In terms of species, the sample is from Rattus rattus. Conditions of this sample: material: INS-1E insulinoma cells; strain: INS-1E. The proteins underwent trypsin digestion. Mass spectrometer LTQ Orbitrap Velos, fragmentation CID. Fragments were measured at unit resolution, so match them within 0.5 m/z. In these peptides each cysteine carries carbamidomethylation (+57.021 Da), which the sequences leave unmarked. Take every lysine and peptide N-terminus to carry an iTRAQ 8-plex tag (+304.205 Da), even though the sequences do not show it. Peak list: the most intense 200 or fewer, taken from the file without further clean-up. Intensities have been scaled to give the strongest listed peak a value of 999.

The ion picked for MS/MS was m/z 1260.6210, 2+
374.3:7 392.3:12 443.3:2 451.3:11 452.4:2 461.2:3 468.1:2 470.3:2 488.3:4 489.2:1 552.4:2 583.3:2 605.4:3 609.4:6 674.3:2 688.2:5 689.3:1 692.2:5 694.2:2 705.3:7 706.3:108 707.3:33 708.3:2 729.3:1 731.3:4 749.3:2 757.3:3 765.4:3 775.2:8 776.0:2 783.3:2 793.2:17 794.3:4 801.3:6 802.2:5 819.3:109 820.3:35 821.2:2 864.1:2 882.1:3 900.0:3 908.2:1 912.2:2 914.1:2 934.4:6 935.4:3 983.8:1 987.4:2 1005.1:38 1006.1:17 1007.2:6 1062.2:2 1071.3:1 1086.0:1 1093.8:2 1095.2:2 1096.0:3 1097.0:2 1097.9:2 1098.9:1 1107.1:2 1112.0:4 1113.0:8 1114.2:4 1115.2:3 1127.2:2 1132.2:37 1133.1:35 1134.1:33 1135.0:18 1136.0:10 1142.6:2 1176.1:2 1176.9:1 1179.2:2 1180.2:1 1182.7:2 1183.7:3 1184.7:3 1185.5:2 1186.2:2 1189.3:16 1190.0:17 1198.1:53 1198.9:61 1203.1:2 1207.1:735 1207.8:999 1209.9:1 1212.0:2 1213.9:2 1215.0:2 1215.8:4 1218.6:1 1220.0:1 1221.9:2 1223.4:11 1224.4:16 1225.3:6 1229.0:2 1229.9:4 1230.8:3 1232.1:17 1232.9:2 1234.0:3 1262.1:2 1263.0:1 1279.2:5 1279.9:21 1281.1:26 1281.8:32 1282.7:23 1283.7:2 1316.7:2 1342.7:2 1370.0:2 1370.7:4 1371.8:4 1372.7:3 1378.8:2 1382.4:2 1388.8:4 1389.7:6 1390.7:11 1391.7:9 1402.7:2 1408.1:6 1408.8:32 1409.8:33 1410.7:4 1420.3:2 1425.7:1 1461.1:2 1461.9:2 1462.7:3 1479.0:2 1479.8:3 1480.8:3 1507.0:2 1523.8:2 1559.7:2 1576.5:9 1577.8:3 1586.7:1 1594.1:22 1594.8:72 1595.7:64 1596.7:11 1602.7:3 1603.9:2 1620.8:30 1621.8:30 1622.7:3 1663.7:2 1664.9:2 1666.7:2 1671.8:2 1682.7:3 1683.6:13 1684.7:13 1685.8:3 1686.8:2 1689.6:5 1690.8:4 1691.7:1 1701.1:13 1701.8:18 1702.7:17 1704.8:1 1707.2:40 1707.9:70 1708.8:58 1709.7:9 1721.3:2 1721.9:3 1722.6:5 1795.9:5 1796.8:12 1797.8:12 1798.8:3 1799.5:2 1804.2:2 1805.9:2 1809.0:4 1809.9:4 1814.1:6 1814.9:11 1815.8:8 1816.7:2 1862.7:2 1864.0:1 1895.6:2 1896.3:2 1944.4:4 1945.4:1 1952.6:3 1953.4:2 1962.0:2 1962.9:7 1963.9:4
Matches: unassigned